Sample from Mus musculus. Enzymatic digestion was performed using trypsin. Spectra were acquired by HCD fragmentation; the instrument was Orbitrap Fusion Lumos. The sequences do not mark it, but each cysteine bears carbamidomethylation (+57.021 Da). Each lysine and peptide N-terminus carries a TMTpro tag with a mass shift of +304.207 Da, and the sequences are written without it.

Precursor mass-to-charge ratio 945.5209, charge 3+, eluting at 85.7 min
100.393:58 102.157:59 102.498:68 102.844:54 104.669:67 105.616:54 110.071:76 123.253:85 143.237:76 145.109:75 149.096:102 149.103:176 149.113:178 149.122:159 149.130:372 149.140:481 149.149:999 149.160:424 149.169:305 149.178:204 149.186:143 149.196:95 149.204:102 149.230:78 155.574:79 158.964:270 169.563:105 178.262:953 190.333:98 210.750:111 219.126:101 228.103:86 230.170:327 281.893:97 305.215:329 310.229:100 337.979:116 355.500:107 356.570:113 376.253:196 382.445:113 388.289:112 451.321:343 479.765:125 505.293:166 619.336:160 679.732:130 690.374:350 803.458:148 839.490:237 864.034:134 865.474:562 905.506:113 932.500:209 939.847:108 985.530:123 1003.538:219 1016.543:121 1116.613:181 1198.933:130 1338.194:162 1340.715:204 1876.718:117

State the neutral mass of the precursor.
Using (m/z − 1.00728) × 3, the mass is 2833.541 Da.

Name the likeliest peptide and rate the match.
  AENAIEALKEYEPEMGK (99%)

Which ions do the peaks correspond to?
ion	m/z
y5	865.47
b4	690.37
y1	451.32
intact tag	305.22
b10^2	839.49
b7	1003.54
b6	932.50
b1	376.25
b8	1116.61
b2	505.29
b3	619.34
b5	803.46
b12^2	985.53
y12^2	1016.54
p-NH3^3	939.85

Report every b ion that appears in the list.
b1, b2, b3, b4, b5, b6, b7, b8, b10 and b12.

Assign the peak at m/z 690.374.
You are looking at b4 at m/z 690.374, which corresponds to the first 4 residues (AENA), charge 1+.